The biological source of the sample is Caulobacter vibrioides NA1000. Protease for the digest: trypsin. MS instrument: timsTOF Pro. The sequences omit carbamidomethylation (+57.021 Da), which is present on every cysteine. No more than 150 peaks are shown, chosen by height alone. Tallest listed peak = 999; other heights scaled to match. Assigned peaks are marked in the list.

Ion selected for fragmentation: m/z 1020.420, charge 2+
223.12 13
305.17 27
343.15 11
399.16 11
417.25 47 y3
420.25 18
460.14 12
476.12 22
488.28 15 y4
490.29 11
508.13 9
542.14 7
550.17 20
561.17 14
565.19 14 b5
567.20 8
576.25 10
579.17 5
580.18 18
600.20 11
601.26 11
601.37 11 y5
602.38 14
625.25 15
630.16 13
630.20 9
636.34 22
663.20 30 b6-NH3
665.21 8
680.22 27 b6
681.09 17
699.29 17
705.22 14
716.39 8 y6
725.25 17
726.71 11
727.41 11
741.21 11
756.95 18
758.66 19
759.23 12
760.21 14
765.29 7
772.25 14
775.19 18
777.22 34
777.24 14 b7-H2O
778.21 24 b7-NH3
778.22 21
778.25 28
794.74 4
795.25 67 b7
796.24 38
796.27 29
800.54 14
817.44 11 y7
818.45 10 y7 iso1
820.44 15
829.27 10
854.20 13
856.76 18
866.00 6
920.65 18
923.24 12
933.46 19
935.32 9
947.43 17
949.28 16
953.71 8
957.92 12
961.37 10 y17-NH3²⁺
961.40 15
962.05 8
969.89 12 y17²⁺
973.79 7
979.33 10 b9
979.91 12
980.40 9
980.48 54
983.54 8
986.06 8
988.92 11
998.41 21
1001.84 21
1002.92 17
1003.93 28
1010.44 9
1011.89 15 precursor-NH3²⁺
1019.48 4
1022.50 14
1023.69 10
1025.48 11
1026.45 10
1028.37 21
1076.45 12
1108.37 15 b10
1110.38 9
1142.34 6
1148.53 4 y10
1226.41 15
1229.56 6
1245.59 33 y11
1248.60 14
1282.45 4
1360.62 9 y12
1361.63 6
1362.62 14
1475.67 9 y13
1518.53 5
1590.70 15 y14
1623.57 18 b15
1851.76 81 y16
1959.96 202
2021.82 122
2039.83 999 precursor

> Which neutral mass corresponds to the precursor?
2038.825 Da, obtained as 2 × (m/z − 1.00728).

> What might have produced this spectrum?
TSM[+15.9949]NDDDPSEDTDIAIER
Reliability: 99%
Other possibilities: -

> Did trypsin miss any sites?
None present.